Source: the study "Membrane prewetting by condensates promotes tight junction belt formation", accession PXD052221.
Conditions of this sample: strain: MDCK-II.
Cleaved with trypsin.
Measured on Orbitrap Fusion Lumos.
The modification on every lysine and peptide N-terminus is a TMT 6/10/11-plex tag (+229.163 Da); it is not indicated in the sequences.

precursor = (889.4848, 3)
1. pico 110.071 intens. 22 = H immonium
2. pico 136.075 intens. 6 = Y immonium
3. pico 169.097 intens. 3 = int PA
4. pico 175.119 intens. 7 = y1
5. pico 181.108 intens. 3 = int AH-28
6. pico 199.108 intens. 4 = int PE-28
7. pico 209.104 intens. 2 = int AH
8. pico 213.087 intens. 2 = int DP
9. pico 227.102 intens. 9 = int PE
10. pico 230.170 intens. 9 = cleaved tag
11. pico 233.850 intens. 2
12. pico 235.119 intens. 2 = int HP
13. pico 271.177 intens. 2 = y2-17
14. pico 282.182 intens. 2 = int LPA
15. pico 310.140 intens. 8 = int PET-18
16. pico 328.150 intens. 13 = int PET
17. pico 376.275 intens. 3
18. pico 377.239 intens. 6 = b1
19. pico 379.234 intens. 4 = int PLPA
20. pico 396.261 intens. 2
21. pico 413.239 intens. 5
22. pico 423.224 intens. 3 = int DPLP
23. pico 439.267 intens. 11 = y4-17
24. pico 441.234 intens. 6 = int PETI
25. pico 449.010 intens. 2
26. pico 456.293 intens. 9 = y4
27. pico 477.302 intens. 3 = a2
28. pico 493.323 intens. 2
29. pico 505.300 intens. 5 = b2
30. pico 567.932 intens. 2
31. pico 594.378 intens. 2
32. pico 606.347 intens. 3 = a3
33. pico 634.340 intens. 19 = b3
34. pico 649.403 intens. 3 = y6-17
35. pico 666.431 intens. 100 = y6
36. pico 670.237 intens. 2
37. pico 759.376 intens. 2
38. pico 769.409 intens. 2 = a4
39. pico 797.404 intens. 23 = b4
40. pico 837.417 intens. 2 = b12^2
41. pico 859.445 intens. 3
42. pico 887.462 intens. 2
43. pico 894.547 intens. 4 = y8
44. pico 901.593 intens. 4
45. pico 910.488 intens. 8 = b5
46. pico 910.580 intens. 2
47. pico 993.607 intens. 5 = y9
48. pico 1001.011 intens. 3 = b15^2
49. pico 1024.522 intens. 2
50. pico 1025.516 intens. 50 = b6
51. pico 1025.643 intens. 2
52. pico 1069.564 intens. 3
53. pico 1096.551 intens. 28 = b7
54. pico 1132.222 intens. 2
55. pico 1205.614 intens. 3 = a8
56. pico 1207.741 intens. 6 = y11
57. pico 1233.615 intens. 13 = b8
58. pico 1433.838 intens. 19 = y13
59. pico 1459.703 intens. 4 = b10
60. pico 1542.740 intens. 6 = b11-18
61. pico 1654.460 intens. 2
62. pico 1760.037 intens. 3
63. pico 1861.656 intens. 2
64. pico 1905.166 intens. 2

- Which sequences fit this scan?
  FQEYIDAHPETIVLDPLPAIR
Estimated probability: 99%

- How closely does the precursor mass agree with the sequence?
  Against the calculated m/z of 889.4846, the error is +0.3 ppm.

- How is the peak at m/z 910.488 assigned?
  m/z 910.488 is due to b5, that is, the first 5 residues (FQEYI), charge 1+.

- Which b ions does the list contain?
  b1, b2, b3, b4, b5, b6, b7, b8, b10, b12 and b15.